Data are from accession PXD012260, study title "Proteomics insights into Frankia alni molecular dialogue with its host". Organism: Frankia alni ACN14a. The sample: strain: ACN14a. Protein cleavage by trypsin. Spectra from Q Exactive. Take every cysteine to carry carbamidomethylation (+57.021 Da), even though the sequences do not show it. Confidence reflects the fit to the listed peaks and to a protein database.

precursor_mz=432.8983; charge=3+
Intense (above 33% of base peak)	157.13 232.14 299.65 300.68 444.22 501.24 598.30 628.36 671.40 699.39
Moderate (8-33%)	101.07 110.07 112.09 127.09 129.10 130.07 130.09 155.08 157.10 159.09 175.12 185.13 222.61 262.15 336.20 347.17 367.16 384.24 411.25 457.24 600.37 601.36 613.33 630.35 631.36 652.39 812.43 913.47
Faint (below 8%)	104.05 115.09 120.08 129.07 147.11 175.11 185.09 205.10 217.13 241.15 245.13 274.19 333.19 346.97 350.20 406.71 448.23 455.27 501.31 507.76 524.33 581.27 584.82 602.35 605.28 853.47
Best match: AGVRPFAPGPDGR
Confidence: 0.99
Modifications: none
Precursor error: -0.3 ppm
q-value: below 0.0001
Organism: Frankia alni
Residues whose order the peaks leave open: V3-R4
Marked peaks: 501.24 = y5 | 232.14 = y2 | 299.65 = y6(2+) | 699.39 = b7 | 671.40 = a7 | 598.30 = y6 | 444.22 = y4 | 628.36 = b6 | 155.08 = int(PG) | 222.61 = y4(2+) | 175.12 = y1 | 384.24 = b4 | 127.09 = int(PG-28) | 157.10 = int(GV) | 347.17 = y3 | 101.07 = a2 | 613.33 = y12(2+) | 367.16 = int(PGPD) | 112.09 = Imm-R-17 | 129.10 = int(GV-28) | 217.13 = int(PF-28) | 350.20 = b7(2+) | 241.15 = b5(2+) | 245.13 = int(PF) | 853.47 = b9 | 584.82 = y11(2+) | 129.07 = b2 | 120.08 = Imm-F | 581.27 = y6-17